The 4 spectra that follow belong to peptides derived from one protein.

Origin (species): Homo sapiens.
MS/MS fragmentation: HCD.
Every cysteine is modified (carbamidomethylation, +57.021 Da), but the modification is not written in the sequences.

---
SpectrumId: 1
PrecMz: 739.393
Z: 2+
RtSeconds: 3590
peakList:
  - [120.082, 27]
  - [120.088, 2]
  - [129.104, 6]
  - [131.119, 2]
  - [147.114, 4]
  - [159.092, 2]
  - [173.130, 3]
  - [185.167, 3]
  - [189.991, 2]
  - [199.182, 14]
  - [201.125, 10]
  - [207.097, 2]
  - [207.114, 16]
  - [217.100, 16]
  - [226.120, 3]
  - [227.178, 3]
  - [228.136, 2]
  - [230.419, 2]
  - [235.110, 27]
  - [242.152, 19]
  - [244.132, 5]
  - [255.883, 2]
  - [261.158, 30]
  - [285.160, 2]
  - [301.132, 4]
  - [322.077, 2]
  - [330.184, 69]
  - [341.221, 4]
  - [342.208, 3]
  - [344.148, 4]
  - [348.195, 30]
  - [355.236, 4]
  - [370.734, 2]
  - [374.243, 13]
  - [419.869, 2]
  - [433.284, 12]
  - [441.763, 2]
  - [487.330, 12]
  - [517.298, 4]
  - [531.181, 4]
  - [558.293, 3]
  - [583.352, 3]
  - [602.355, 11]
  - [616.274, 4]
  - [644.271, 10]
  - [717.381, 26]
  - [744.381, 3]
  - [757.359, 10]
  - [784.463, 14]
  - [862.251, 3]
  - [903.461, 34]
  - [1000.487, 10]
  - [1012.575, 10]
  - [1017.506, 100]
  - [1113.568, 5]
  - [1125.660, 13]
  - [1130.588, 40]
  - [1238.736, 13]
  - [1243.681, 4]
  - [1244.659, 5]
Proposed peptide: FSLINWDDLINK - confident, 99%
Assignments: {"imm(F)": 120.082, "y1-H2O": 129.104, "y1": 147.114, "imm(W)": 159.092, "internal SL-CO": 173.130, "internal LI-CO": 199.182, "internal SL": 201.125, "a2": 207.114, "b2-H2O": 217.100, "internal LI": 227.178, "internal IN": 228.136, "b2": 235.110, "y2-NH3": 244.132, "y2": 261.158, "internal NW": 301.132, "b3-H2O": 330.184, "internal LIN": 341.221, "internal DDL": 344.148, "b3": 348.195, "y3": 374.243, "y4": 487.330, "b5-NH3": 558.293, "y5": 602.355, "y6": 717.381, "b6-NH3": 744.381, "y7": 903.461, "y8-NH3": 1000.487, "y8": 1017.506, "y9-NH3": 1113.568, "y9": 1130.588, "y10": 1243.681}

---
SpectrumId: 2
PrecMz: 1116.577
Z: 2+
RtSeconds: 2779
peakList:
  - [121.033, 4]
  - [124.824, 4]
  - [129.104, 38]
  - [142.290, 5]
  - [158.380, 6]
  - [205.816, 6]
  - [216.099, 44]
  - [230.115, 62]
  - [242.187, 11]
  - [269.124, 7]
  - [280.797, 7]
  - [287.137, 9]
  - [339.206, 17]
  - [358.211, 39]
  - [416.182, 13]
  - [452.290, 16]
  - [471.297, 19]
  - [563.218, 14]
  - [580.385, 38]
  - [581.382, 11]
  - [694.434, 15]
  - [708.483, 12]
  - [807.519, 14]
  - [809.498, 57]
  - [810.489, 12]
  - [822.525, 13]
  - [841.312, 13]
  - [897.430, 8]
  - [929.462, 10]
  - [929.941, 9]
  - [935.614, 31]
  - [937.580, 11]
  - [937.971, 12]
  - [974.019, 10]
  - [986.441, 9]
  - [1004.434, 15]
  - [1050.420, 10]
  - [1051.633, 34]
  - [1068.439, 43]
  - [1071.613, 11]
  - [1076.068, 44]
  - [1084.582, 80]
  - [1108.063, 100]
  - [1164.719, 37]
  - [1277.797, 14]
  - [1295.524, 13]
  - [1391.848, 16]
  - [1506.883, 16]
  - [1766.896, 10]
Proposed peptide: NTAEM(ox)YDNILNKPLQLKPN - confident, 99%
Assignments: {"b2": 216.099, "y2": 230.115, "internal LK": 242.187, "b3-H2O": 269.124, "b3": 287.137, "internal PLQ": 339.206, "y3": 358.211, "b4": 416.182, "internal PLQL": 452.290, "y4": 471.297, "b5": 563.218, "internal PLQLK": 580.385, "y7": 809.498, "b7": 841.312, "b16-NH3^2": 929.462, "b16^2": 937.971, "b9-CH4SO": 1004.434, "b9-H2O": 1050.420, "y9": 1051.633, "b9": 1068.439, "prec-CH4SO^2": 1084.582, "prec-NH3^2": 1108.063, "y10": 1164.719, "y11": 1277.797, "y12": 1391.848, "y13": 1506.883}

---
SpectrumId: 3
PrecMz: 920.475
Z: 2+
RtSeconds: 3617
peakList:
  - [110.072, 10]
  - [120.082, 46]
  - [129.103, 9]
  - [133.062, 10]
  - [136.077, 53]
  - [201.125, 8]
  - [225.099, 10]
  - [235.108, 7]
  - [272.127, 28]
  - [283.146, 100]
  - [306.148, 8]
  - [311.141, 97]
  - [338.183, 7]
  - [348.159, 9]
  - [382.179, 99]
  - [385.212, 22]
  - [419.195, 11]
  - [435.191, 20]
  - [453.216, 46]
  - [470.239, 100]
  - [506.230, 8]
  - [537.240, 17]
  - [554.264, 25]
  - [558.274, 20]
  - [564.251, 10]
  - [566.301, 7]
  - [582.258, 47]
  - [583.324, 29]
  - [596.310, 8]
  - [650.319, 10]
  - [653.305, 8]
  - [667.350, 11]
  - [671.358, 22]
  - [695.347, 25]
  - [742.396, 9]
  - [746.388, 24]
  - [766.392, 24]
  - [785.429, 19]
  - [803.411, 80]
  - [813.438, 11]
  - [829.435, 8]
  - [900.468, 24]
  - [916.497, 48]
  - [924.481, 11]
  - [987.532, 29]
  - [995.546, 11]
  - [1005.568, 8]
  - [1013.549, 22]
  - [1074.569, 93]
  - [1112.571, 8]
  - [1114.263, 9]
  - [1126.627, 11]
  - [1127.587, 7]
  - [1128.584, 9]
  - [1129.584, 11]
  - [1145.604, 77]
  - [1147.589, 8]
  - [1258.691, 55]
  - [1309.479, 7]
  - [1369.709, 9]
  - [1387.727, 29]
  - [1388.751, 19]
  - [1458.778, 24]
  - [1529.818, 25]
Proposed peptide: FYAAEIASALGYLHSLN - confident, 99%
Assignments: {"imm(H)": 110.072, "imm(F)": 120.082, "y1": 133.062, "imm(Y)": 136.077, "internal SL": 201.125, "internal HS": 225.099, "internal YA": 235.108, "internal AAE": 272.127, "a2": 283.146, "internal YAA": 306.148, "b2": 311.141, "internal LHS": 338.183, "b3": 382.179, "internal AAEI": 385.212, "internal YAAE": 435.191, "b4": 453.216, "y4": 470.239, "a5": 554.264, "b5-H2O": 564.251, "y5-NH3": 566.301, "b5": 582.258, "y5": 583.324, "a6": 667.350, "b6": 695.347, "y6": 746.388, "y7": 803.411, "y8": 916.497, "y9": 987.532, "y10": 1074.569, "y11-H2O": 1127.587, "y11-NH3": 1128.584, "y11-NH3 M+1": 1129.584, "y11": 1145.604, "y12": 1258.691, "y13-H2O": 1369.709, "y13": 1387.727, "y14": 1458.778, "y15": 1529.818}

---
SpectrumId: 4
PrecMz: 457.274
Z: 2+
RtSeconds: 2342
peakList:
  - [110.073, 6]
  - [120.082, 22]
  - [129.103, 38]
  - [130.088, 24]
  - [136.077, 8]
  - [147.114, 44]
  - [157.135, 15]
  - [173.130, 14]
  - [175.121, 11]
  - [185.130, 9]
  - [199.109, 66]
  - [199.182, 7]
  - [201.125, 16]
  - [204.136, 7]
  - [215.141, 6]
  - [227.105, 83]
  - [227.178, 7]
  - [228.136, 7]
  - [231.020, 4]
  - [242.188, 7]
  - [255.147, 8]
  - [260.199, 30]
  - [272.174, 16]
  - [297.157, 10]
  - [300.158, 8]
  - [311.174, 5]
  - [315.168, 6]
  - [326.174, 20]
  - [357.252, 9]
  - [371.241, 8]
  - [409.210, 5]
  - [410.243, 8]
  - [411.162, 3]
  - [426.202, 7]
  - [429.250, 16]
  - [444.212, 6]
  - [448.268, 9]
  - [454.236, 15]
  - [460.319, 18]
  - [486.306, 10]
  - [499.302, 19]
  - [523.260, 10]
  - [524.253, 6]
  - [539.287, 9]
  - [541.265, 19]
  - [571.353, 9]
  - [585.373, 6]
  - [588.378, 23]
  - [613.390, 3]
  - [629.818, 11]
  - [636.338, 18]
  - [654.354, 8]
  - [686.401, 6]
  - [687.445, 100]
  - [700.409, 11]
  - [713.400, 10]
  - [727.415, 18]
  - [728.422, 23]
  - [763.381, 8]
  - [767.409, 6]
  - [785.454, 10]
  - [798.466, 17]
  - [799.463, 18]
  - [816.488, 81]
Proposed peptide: PEVQSILK - confident, 99%
Assignments: {"y1-H2O": 129.103, "y1-NH3": 130.088, "y1": 147.114, "internal SI-CO": 173.130, "a2": 199.109, "internal IL-CO": 199.182, "internal SI": 201.125, "b2": 227.105, "internal IL": 227.178, "internal VQ": 228.136, "y2-H2O": 242.188, "y2": 260.199, "internal VQS-H2O": 297.157, "internal VQS": 315.168, "b3": 326.174, "internal EVQS": 444.212, "prec-H2O^2": 448.268, "b4": 454.236, "y4": 460.319, "b5-H2O": 523.260, "b5": 541.265, "y5-NH3": 571.353, "y5": 588.378, "b6-H2O": 636.338, "b6": 654.354, "y6": 687.445, "y7-NH3": 799.463, "y7": 816.488}

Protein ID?
Serine/threonine-protein kinase Sgk1 (SGK1, O00141).

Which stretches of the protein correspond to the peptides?
PEVQSILK (52-59), FYAAEIASALGYLHSLN (201-217), NTAEMYDNILNKPLQLKPN (301-319), FSLINWDDLINK (355-366).

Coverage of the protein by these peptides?
The sequence coverage is 56 of 431 residues, equal to 13%.